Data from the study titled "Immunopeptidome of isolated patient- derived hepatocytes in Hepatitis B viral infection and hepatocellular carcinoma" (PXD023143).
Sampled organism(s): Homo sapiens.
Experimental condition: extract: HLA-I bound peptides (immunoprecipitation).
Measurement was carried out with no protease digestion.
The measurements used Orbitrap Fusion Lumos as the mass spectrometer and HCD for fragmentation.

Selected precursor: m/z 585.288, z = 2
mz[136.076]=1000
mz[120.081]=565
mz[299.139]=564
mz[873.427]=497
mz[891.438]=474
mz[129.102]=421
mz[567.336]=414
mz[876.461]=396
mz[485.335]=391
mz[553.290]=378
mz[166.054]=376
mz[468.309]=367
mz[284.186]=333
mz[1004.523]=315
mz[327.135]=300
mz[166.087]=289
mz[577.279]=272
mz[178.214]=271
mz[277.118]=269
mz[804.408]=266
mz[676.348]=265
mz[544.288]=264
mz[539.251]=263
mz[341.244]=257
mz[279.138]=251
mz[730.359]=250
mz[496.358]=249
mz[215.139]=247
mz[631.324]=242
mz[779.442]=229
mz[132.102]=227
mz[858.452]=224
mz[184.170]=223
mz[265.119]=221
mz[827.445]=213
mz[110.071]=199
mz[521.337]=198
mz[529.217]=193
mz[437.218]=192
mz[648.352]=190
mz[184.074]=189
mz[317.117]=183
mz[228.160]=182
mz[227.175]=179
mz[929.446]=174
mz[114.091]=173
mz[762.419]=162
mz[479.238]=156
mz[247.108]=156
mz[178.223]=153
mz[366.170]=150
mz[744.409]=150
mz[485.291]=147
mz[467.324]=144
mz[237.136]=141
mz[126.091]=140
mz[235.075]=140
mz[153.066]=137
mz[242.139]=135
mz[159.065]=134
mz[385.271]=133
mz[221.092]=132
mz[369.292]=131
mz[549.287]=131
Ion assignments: y1 +L at 132.102 | y2 +M(ox) at 279.138 | y3 +S at 366.170 | y6 +HVQ at 730.359 | b2 +YY at 327.135 | b4 +LH at 577.279 | b5 +V at 676.348 | b6 +Q at 804.408 | b7 +S at 891.438 | y1-H2O at 114.091 | y2-CH4SO at 215.139 | y7-CH4SO at 779.442 | b7-H2O at 873.427 | b7-H2O^2 at 437.218 | a2 at 299.139 | a4 at 549.287 | a5 at 648.352 | p-CH4SO^2 at 553.290 | imm(H) at 110.071 | imm(Y) at 136.076
Sequence: YYLHVQSM(ox)L, probability 0.99
Theoretical neutral mass: 1168.5587 Da; Matched intensity: 38%; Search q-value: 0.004; Neutral mass: 1168.561 Da